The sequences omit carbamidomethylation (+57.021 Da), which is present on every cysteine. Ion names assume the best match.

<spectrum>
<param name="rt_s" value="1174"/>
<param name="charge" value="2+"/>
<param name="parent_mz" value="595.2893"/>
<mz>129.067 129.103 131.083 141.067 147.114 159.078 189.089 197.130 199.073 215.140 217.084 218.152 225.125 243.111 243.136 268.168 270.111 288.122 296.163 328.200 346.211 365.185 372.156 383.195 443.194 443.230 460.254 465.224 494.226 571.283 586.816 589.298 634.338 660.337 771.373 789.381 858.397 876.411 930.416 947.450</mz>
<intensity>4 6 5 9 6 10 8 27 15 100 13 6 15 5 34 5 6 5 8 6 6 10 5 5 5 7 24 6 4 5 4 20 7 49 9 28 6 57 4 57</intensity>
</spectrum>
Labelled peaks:
147.114  y1 +K
218.152  y2 +A
346.211  y3 +Q
460.254  y4 +N
589.298  y5 +E
660.337  y6 +A
789.381  y7 +E
876.411  y8 +S
947.450  y9 +A
243.136  b2 +EL
129.103  y1-H2O
328.200  y3-H2O
443.230  y4-NH3
571.283  y5-H2O
771.373  y7-H2O
858.397  y8-H2O
930.416  y9-NH3
465.224  y9-H2O++
225.125  b2-H2O
296.163  b3-H2O
383.195  b4-H2O
215.140  a2
131.083  int(AS-CO)
141.067  int(AS-H2O)
159.078  int(AS)
189.089  int(SE-CO)
199.073  int(SE-H2O)
217.084  int(SE)
243.111  int(NQ)
270.111  int(ASE-H2O)
288.122  int(ASE)
372.156  int(ENQ)
443.194  int(AENQ)
ID: ELASEAENQAK (99%)
PTMs: none | Molecular formula: C48H80N14O21 | Intensity explained: 90% | Backbone bonds with an ion: 9 of 10 | Observed mass: 1188.564 Da

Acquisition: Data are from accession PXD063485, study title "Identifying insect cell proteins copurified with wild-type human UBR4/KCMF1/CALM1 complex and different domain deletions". The sample under study is from Trichoplusia ni. Conditions of this sample: strain: High Five cells; material: purified recombinant human UBR4/KCMF1/CALM1 complex with copurified insect proteins; extract: HisTrap affinity and size-exclusion purification. Digestion of the proteins employed trypsin. Fragmentation: HCD; instrument: Orbitrap Exploris 480.